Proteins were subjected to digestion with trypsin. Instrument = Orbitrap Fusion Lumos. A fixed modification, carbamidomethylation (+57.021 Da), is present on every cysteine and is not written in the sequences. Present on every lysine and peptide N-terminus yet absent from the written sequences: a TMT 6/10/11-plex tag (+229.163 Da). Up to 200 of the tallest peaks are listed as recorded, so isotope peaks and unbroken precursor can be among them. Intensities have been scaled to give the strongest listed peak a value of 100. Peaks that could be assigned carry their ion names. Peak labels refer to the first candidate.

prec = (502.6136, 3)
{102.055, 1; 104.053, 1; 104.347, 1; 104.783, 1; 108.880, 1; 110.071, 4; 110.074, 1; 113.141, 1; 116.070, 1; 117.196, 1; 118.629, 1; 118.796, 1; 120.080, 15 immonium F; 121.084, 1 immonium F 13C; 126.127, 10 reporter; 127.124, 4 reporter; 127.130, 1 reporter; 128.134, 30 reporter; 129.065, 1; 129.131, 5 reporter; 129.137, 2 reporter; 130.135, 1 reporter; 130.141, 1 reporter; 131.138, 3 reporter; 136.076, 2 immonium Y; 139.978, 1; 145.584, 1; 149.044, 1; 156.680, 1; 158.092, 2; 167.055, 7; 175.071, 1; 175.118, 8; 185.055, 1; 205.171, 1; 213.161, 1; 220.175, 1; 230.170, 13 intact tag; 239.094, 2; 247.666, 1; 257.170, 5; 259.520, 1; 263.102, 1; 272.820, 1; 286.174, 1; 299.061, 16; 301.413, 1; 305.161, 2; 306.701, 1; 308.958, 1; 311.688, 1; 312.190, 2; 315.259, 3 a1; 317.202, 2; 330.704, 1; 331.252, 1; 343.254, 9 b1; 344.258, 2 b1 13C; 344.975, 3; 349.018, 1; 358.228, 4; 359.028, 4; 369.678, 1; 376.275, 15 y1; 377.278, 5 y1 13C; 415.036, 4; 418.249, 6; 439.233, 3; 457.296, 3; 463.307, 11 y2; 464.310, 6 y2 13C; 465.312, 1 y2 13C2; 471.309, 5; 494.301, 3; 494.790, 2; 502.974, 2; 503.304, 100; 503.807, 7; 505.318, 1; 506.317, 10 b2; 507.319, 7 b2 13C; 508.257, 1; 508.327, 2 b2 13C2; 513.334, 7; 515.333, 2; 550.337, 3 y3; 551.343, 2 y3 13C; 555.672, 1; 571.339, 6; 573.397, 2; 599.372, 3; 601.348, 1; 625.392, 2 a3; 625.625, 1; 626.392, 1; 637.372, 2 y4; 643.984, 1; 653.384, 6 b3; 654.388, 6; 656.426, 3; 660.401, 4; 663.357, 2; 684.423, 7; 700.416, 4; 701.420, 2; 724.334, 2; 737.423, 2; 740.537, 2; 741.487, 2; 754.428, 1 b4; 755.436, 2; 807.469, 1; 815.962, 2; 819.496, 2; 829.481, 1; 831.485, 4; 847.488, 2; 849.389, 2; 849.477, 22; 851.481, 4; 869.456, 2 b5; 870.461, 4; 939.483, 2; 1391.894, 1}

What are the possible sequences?
IYFTDSSSK (prob. 99%)

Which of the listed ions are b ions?
b1, b2, b3, b4 and b5.

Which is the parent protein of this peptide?
Adipocyte plasma membrane-associated protein (APMAP, A0ABI7VY13), residues 283 to 291.